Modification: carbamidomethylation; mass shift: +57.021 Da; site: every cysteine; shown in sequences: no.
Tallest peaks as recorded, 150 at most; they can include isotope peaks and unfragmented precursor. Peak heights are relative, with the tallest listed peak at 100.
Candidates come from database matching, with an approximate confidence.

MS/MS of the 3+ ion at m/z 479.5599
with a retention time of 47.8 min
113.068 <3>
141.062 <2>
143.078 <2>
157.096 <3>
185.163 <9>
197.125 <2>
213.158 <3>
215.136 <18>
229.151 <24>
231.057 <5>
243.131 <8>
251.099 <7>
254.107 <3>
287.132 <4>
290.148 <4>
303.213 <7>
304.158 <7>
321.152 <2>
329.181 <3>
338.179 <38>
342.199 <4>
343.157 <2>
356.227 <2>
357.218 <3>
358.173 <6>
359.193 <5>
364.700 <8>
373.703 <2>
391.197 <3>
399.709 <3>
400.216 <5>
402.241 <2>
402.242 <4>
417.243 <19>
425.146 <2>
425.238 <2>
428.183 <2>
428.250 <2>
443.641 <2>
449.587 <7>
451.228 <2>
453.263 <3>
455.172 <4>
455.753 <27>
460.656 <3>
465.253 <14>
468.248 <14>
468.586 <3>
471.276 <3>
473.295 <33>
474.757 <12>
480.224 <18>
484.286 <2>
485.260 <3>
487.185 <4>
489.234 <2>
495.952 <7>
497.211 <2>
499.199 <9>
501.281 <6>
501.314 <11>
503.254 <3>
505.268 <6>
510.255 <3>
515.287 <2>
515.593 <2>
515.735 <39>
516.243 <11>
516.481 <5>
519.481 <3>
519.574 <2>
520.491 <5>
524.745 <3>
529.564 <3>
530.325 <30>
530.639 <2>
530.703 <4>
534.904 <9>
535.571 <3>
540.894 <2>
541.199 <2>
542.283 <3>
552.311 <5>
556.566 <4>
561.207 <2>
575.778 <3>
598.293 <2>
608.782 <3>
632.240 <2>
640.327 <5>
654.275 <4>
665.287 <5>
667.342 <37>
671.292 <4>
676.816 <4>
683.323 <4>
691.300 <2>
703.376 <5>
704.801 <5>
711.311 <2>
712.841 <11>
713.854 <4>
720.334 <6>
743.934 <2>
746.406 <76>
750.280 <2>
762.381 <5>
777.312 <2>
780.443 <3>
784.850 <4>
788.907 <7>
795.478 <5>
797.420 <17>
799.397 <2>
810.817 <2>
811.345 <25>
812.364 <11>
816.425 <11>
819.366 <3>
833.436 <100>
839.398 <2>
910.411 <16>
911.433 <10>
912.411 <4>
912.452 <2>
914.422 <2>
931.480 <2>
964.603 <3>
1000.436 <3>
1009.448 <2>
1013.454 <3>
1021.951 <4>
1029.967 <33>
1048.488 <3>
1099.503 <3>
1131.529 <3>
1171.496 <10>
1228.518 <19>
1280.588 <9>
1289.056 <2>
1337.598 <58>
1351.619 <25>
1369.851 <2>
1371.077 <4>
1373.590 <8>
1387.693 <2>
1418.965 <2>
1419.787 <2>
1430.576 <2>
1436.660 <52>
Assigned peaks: b2 (157.096), b6-H2O 2+ (304.158), y2-NH3 (321.152), y2 (338.179), y8-H2O 2+ (515.735), y8-NH3 2+ (516.243), y8 2+ (524.745), y5 (683.323), y6 (812.364), y7 (911.433), y8 (1048.488), b10 (1099.503), y9-H2O (1131.529), y10 (1280.588), y11 (1337.598)
Interpretation: VGMTHVEMVDYR (0.99)
Elemental formula: C61H97N17O19S2
Theoretical neutral mass: 1435.6588 Da
Intensity explained: 16%
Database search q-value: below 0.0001
Protein's organism: Cuniculiplasma divulgatum
Precursor neutral mass: 1435.658 Da
Residues whose order the peaks leave open: M3-T4, M8-D10, Y11-R12

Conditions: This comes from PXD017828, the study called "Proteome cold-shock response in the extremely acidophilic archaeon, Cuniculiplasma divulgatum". The sample comes from Cuniculiplasma divulgatum. The sample: strain: S5 (JCM 30642T); material: cells; medium: modified DSMZ medium 88. Digest: trypsin.